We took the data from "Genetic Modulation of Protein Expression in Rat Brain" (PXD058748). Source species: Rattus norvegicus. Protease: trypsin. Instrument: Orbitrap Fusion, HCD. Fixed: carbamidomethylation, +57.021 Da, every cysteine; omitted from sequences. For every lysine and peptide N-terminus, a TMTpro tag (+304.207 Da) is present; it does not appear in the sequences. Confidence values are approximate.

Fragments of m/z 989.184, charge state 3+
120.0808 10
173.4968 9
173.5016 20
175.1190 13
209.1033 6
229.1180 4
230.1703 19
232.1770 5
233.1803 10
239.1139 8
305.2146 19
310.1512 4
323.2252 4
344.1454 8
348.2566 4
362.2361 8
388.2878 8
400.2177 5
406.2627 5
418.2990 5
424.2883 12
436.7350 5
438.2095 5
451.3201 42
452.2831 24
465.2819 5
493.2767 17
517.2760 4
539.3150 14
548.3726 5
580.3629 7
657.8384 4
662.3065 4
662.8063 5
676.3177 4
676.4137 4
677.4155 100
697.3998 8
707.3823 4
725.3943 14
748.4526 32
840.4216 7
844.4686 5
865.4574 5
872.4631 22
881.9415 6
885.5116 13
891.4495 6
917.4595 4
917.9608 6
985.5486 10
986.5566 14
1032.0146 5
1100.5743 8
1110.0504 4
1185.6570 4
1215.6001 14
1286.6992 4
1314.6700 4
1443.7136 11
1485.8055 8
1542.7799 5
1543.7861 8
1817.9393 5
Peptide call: FSWFIDDVEVHTAQTHAPEK, high
Molecular formula: C124[13C]14H203N29[15N]4O39 | Calculated mass: 2964.5267 Da | Matched intensity: 70% | Cleavages seen: 18 of 19 | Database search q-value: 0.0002 | Observed mass: 2964.530 Da
Fragment annotation: y1 +K = 451.3201, y2 +E = 580.3629, y3 +P = 677.4155, y4 +A = 748.4526, y5 +H = 885.5116, y6 +T = 986.5566, y8 +AQ = 1185.6570, y9 +T = 1286.6992, b1 +F = 452.2831, b2 +S = 539.3150, b3 +W = 725.3943, b4 +F = 872.4631, b5 +I = 985.5486, b6 +D = 1100.5743, b7 +D = 1215.6001, b8 +V = 1314.6700, b9 +E = 1443.7136, b10 +V = 1542.7799, b11(2+) +H = 840.4216, b3-H2O = 707.3823, b12-H2O(2+) = 881.9415, b13-H2O(2+) = 917.4595, b15-H2O(2+) = 1032.0146, a1 = 424.2883, a3 = 697.3998, a4 = 844.4686, int HA = 209.1033, int ID = 229.1180, int HT = 239.1139, int HTA = 310.1512, int IDD = 344.1454, int HTAQ = 438.2095, imm. F = 120.0808, whole tag = 305.2146, b13-H2O(2+) 13C = 917.9608, b10 13C = 1543.7861